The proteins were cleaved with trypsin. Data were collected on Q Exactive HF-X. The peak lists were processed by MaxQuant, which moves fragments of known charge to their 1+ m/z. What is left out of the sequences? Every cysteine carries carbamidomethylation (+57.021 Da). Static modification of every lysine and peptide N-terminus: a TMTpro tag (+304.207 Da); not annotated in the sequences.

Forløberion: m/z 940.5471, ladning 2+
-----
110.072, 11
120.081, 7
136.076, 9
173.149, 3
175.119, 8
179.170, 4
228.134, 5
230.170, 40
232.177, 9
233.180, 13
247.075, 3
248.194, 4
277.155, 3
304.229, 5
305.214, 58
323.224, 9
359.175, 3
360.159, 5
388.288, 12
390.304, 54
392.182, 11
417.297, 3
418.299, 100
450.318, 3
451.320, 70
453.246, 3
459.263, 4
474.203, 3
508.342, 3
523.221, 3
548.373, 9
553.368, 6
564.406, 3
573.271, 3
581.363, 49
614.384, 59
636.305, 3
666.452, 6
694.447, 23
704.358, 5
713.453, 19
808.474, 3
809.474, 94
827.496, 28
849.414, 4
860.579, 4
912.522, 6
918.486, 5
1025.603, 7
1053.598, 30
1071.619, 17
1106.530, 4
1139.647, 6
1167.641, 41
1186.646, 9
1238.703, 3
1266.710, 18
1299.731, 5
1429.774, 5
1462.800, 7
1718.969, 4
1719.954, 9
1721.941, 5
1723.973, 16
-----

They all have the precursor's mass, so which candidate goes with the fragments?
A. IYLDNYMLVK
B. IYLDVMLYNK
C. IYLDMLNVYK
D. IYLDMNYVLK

C
Matched fragment ions of the b and y series: 10 for A, 10 for B, 16 for C and 11 for D.

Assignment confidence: confident, 99%
Assignments: {"451.32": "y1", "614.38": "y2", "713.45": "y3", "827.50": "y4", "1071.62": "y6", "1186.65": "y7", "1299.73": "y8", "1462.80": "y9", "418.30": "b1", "581.36": "b2", "694.45": "b3", "809.47": "b4", "1053.60": "b6", "1167.64": "b7", "1266.71": "b8", "1429.77": "b9", "390.30": "a1", "553.37": "a2", "666.45": "a3", "1025.60": "a6", "1139.65": "a7", "228.13": "internal-LN", "247.08": "internal-DM", "277.16": "internal-YL", "359.18": "internal-MLN", "360.16": "internal-LDM", "392.18": "internal-YLD", "474.20": "internal-DMLN", "523.22": "internal-YLDM", "136.08": "imm(Y)", "305.21": "intact tag"}